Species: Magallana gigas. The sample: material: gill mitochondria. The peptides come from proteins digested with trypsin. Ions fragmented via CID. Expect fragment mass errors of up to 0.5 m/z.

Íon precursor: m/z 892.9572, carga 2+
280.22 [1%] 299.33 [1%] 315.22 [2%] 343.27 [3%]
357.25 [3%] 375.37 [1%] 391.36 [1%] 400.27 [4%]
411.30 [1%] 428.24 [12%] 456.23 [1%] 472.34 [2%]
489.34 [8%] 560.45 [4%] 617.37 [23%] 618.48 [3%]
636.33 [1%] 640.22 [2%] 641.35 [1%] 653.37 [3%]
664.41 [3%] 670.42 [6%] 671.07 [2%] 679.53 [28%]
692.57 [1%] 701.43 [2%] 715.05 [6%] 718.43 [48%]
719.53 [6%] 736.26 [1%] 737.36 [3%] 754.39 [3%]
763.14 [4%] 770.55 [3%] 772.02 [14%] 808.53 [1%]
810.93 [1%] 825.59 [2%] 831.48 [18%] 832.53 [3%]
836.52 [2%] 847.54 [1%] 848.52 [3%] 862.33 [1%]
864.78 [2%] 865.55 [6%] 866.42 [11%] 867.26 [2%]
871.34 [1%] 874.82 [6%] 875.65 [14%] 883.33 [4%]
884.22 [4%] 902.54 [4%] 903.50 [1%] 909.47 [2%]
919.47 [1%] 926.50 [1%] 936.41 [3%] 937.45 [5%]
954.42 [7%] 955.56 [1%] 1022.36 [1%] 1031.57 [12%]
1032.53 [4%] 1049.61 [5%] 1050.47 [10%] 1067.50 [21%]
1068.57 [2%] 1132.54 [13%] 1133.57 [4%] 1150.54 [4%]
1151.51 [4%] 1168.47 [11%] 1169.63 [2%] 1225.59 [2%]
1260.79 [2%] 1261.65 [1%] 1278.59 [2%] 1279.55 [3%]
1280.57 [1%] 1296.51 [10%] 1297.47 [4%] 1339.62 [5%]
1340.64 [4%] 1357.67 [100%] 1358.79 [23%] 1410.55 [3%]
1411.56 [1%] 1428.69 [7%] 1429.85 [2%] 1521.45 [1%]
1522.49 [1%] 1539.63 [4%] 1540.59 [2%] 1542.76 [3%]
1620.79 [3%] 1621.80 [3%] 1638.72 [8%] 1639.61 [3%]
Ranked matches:
* LENAPQTEAITGANEVK - almost certain, 99%
Calculated mass: 1783.8952 Da
Error: +2.6 ppm
Explained intensity: 83%
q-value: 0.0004
Neutral mass: 1783.900 Da
Residues the ladder does not order: N14-E15
Fragment annotation: a4+ (400.27) | b4+ (428.24) | y4+ (489.34) | y5+ (560.45) | y6+ (617.37) | y6+ iso1 (618.48) | b6+ (653.37) | y13++ (679.53) | y14++ (715.05) | y7+ (718.43) | y7+ iso1 (719.53) | b7-NH3+ (737.36) | b7+ (754.39) | y15++ (772.02) | y8+ (831.48) | y8+ iso1 (832.53) | y16++ (836.52) | b8-NH3+ (866.42) | b8-NH3+ iso1 (867.26) | b8+ (883.33) | y9+ (902.54) | y9+ iso1 (903.50) | b9-H2O+ (936.41) | b9-NH3+ (937.45) | b9+ (954.42) | b9+ iso1 (955.56) | y10+ (1031.57) | y10+ iso1 (1032.53) | b10-H2O+ (1049.61) | b10-NH3+ (1050.47) | b10+ (1067.50) | b10+ iso1 (1068.57) | y11+ (1132.54) | y11+ iso1 (1133.57) | b11-H2O+ (1150.54) | b11-NH3+ (1151.51) | b11+ (1168.47) | b11+ iso1 (1169.63) | b12+ (1225.59) | y12+ (1260.79) | y12+ iso1 (1261.65) | b13-NH3+ (1279.55) | b13-NH3+ iso1 (1280.57) | b13+ (1296.51) | b13+ iso1 (1297.47) | y13-H2O+ (1339.62) | y13+ (1357.67) | y13+ iso1 (1358.79) | y14+ (1428.69) | y14+ iso1 (1429.85) | b15+ (1539.63) | b15+ iso1 (1540.59) | y15+ (1542.76) | b16-H2O+ (1620.79) | b16-NH3+ (1621.80) | b16+ (1638.72) | b16+ iso1 (1639.61)